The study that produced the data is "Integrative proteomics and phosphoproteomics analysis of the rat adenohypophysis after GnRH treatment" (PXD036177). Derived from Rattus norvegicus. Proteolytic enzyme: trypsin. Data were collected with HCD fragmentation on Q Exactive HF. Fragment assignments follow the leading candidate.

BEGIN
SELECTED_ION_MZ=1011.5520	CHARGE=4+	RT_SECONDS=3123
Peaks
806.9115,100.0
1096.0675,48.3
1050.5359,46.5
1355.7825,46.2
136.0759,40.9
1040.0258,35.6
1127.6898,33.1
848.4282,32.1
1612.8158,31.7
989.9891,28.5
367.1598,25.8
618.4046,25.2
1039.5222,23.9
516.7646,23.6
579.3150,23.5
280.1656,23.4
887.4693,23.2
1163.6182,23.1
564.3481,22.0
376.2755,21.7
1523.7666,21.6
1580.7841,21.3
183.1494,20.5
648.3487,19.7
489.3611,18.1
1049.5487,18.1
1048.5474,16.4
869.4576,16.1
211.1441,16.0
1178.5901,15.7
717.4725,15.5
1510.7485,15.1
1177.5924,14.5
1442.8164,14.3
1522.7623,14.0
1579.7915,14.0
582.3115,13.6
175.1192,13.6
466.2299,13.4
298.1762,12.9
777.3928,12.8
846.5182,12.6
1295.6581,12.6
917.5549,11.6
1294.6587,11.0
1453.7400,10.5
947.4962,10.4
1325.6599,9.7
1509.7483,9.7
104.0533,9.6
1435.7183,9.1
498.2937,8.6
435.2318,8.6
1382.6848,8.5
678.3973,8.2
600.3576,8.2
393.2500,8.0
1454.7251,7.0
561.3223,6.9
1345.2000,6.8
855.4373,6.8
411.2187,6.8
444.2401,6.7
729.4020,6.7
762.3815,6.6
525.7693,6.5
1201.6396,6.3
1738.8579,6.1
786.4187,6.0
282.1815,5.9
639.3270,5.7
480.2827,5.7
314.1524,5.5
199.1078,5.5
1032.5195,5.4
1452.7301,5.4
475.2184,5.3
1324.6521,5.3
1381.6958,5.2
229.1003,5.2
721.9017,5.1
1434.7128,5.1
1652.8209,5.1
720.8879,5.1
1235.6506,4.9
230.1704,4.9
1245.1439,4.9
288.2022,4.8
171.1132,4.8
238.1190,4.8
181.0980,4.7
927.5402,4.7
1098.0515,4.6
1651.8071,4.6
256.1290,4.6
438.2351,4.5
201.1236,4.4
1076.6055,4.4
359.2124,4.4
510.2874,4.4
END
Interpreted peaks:
- 376.2755: y1
- 489.3611: y2
- 618.4046: y3
- 717.4725: y4
- 846.5182: y5
- 917.5549: y6
- 1127.6898: y8
- 564.3481: y8++
- 1355.7825: y10
- 678.3973: y10++
- 1442.8164: y11
- 359.2124: b1
- 720.8879: b12++
- 1612.8158: b14
- 806.9115: b14++
- 855.4373: b15++
- 989.9891: b18++
- 1039.5222: b19++
- 1096.0675: b20++
- 648.3487: b11-NH3++
- 1235.6506: b23-H2O++
- 238.1190: internal PSA-H2O
- 256.1290: internal PSA
- 280.1656: internal PIS-H2O
- 282.1815: internal PLA
- 298.1762: internal PIS
- 367.1598: internal GDPP
- 466.2299: internal PPGDV
- 498.2937: internal PISLS
- 579.3150: internal PPGDVL
- 104.0533: imm. M
- 230.1704: tag ion
- 1040.0258: b19++ isotope
Peptide candidates:
#1 [TMT6plex]-EAVRPSAVSEGQGDPPGDVLPISLSPMPLAEVELK[TMT6plex] (confidence 0.90)
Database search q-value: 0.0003
From protein: GRIP1-associated protein 1 (Gripap1, Q9JHZ4)
Location: 157-191
Protein's organism: Rattus norvegicus
Observed mass: 4042.179 Da
Residues whose order the peaks leave open: A2-Q12, G13-D14, P16-D18, P21-L24, P26-M27, P28-L29
Probable co-eluting peptide: [TMT6plex]-ELQEGTYIMSAGPTFETVAESC[Carbamidomethyl]LLR/3 at m/z 1011.17, with y1 175.1192, y2 288.2022, y4 561.3223, b3 600.3576, b4 729.4020, y6 777.3928, b5 786.4187, y7 848.4282, b6 887.4693, y8 947.4962, y9 1048.5474, b7 1050.5359, b8 1163.6182, y10 1177.5924, b9 1294.6587, y11 1324.6521, b10 1381.6958, b11 1452.7301, b12 1509.7483, y13 1522.7623, y14 1579.7915